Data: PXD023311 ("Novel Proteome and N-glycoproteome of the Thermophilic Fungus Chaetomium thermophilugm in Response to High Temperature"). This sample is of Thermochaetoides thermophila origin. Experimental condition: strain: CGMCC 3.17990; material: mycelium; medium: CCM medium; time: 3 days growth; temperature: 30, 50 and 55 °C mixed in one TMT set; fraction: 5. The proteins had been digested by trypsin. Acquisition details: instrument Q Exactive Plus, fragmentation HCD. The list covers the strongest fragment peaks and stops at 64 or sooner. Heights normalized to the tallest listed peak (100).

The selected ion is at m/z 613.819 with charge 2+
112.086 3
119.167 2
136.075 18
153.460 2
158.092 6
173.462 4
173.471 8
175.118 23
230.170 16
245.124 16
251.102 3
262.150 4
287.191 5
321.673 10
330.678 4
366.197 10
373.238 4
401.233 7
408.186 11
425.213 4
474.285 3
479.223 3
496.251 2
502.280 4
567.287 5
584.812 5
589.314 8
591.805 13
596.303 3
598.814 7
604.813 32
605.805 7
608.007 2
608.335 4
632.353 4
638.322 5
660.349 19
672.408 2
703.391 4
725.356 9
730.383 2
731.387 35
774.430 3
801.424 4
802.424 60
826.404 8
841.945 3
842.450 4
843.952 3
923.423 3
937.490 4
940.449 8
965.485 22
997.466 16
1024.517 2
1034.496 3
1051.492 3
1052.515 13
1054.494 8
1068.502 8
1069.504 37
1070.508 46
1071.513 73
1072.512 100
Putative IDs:
1. [+229.1629]-GNTSAAAYSR - 99%
Mods: a TMT 6/10/11-plex tag on the N-terminus; Molecular formula: C48[13C]4H84N15[15N]O18; Calculated mass: 1225.6254 Da; Bonds covered: 9 of 9; Protein: non-specific serine/threonine protein kinase (CTHT_0073340, G0SHT9); Protein's organism: Chaetomium thermophilum
Peak assignments: {"imm(R-NH3)": 112.086, "imm(Y)": 136.075, "y1-NH3": 158.092, "y1": 175.118, "cleaved tag": 230.170, "y2-NH3": 245.124, "internal-YS": 251.102, "y2": 262.150, "b1": 287.191, "a2": 373.238, "b2": 401.233, "y3-NH3": 408.186, "y3": 425.213, "a3": 474.285, "y4-NH3": 479.223, "y4": 496.251, "b3": 502.280, "y5": 567.287, "b4": 589.314, "prec-H2O++": 604.813, "a5": 632.353, "y6": 638.322, "b5": 660.349, "a6": 703.391, "y7": 725.356, "b6": 731.387, "a7": 774.430, "b7": 802.424, "y8": 826.404, "y9-NH3": 923.423, "a8": 937.490, "y9": 940.449, "b8": 965.485, "a9": 1024.517, "b9": 1052.515}